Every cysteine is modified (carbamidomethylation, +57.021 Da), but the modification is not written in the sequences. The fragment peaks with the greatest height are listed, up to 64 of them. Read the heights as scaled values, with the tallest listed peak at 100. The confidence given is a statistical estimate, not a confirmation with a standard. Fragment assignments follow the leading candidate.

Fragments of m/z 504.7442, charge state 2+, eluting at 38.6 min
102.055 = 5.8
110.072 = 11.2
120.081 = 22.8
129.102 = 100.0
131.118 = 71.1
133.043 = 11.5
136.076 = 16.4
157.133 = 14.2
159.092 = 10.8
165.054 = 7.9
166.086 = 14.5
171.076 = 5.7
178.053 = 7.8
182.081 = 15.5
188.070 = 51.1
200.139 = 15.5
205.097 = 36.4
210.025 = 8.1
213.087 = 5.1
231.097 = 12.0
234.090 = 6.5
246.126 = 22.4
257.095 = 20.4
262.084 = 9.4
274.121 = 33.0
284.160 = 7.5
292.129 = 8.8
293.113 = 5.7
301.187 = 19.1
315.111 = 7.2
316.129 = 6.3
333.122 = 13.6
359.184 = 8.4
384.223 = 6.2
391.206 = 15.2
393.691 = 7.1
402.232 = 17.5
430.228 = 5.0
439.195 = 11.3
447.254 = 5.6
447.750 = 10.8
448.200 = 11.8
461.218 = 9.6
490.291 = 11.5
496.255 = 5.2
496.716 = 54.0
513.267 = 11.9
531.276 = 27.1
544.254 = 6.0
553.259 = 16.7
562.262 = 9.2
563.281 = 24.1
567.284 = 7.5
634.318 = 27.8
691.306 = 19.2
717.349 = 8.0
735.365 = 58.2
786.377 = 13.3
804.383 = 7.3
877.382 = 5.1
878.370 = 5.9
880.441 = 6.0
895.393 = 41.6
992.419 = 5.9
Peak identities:
ion	m/z
y1+ +W	205.097
y4+ +KTE	563.281
y5+ +A	634.318
y6+ +T	735.365
y7+ +C	895.393
y7++	448.200
b2+ +IC	274.121
b7+	804.383
y2-H2O+	316.129
y6-H2O+	717.349
y6-H2O++	359.184
y7-H2O+	877.382
y7-NH3+	878.370
y7-H2O++	439.195
b7-H2O+	786.377
b7-H2O++	393.691
a2+	246.126
TAK internal	301.187
CTA-H2O internal	315.111
CTA internal	333.122
TAKT internal	402.232
AKTE internal	430.228
CTAK internal	461.218
imm. E	102.055
imm. C(cam)	133.043
imm. W	159.092
Hits: {"ICTAKTEW": "confident"}
Error: -0.8 ppm
Bond coverage: 5 of 7
Precursor neutral mass: 1007.474 Da
Order not shown by the fragments: K5-E7

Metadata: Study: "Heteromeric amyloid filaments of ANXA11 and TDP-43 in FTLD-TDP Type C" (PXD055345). Sample organism: Homo sapiens. Recorded for this sample: material: prefrontal cortex, sarkosyl-insoluble filament extract; clinical group: FTLD-TDP type C; extract: sarkosyl-insoluble, chymotrypsin digest; fraction: 2. Protein cleavage by chymotrypsin. MS/MS on Q Exactive Plus, fragmentation by HCD.